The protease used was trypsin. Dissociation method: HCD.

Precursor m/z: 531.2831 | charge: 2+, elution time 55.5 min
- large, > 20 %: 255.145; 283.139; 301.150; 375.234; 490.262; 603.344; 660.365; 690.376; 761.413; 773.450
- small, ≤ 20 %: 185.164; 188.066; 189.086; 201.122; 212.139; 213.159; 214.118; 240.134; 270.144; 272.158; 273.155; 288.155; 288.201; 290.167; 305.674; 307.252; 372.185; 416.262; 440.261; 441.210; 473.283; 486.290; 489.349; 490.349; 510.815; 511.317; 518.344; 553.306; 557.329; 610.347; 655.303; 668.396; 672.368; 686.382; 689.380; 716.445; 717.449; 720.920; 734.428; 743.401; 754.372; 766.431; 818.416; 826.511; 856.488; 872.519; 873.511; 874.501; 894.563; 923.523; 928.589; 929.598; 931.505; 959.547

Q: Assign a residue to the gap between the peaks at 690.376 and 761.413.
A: It works out to 71.037, which fits alanine (A) (residue mass 71.037).

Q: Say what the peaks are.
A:
m/z 288.20: y2 +LR
m/z 375.23: y3 +S
m/z 490.26: y4 +D
m/z 603.34: y5 +L
m/z 690.38: y6 +S
m/z 761.41: y7 +A
m/z 874.50: y8 +L
m/z 188.07: b2 +(carb)-GS
m/z 301.15: b3 +L
m/z 372.19: b4 +A
m/z 672.37: y6-18
m/z 743.40: y7-18
m/z 856.49: y8-18
m/z 283.14: b3-18
m/z 441.21: b5-18
m/z 273.16: a3
m/z 201.12: internal SL
m/z 272.16: internal SLA

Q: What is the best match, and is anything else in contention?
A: (carb)-GSLASLDSLR [99%]